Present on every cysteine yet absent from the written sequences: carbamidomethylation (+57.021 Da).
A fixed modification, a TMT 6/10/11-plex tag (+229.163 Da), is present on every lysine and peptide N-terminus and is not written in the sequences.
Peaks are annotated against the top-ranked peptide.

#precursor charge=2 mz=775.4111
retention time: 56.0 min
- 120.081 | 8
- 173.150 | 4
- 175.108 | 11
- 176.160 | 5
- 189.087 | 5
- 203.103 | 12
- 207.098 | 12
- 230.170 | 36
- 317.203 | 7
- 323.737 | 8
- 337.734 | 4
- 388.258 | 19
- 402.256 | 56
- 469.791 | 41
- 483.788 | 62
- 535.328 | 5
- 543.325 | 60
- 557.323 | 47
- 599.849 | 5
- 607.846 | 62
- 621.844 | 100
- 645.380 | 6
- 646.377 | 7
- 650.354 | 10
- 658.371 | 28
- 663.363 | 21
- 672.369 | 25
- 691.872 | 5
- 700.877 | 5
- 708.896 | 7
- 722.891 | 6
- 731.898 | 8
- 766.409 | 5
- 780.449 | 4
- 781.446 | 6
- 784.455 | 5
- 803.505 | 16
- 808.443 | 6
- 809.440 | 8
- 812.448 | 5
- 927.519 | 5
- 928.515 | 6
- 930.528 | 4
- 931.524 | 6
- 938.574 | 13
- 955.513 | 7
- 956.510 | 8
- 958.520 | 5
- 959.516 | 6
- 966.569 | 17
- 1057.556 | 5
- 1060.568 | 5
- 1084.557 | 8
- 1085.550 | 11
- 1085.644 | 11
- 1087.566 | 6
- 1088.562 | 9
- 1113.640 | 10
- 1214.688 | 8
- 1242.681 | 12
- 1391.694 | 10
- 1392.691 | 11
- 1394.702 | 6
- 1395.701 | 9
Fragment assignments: 207.10 y2, 317.20 b1, 803.51 b3, 966.57 b4, 483.79 b4++, 1113.64 b5, 557.32 b5++, 1242.68 b6, 621.84 b6++, 672.37 b7++, 722.89 b8++, 189.09 y2-H2O, 663.36 b7-H2O++, 938.57 a4, 1085.64 a5, 1214.69 a6, 766.41 precursor-H2O++, 120.08 imm. F, 230.17 whole tag
Sequence: SKEYFETTS (confidence 99%)
PTMs: only the fixed ones | Elemental formula: C64[13C]8H110N12[15N]2O23 | Calculated monoisotopic mass: 1548.8077 Da | Error: -0.1 ppm | Bonds covered: 7 of 8 | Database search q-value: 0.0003 | Residues the ladder does not order: K2-E3

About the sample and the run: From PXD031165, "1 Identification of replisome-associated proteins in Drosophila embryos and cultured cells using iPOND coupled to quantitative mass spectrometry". Organism(s): Drosophila melanogaster. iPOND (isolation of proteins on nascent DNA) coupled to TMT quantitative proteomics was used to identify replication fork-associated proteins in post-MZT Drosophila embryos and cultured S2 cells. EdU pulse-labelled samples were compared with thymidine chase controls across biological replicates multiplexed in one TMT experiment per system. Sample details: extract: iPOND streptavidin pull-down of EdU-labelled nascent chromatin; multiplexed conditions: EdU pulse and thymidine chase replicates. Peptides were produced with trypsin as the protease. Fragmentation by HCD.